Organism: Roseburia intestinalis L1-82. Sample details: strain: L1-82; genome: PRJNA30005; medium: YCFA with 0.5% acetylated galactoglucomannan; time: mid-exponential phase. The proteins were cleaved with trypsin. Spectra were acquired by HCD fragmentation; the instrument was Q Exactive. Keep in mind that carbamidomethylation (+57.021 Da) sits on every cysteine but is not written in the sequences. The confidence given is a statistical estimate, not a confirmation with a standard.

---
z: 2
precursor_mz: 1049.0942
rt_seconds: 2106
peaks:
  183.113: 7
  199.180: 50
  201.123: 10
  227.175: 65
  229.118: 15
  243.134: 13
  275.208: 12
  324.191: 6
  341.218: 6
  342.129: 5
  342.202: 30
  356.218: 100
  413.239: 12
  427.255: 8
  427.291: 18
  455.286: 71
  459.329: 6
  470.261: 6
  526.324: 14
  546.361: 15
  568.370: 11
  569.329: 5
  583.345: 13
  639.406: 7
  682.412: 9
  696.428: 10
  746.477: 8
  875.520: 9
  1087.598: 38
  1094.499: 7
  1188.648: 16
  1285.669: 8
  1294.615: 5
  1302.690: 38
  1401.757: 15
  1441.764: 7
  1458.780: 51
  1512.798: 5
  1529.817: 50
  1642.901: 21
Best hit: LIEVIAGVNTPDETVSAIKK
Estimated confidence: confident, 99%
Other contenders: nothing close
Chemical formula: C93H161N23O31
Calculated monoisotopic mass: 2096.1729 Da
Mass error: +0.5 ppm
Matched intensity: 92%
Bond coverage: 14 of 19
Neutral mass: 2096.174 Da
Explained peaks:
183.113  int(TV-H2O)
199.180  a2
201.123  int(TV)
227.175  b2
229.118  int(EV)
243.134  int(IE)
275.208  y2
324.191  int(IEV-H2O)
341.218  int(VIAG)
342.129  int(PDE)
342.202  int(IEV)
356.218  b3
413.239  int(EVIA)
427.291  a4
455.286  b4
459.329  y4
546.361  y5
568.370  b5
639.406  b6
696.428  b7
746.477  y7
875.520  y8
1087.598  y10
1188.648  y11
1285.669  y12-NH3
1302.690  y12
1401.757  y13
1441.764  y14-NH3
1458.780  y14
1512.798  y15-NH3
1529.817  y15
1642.901  y16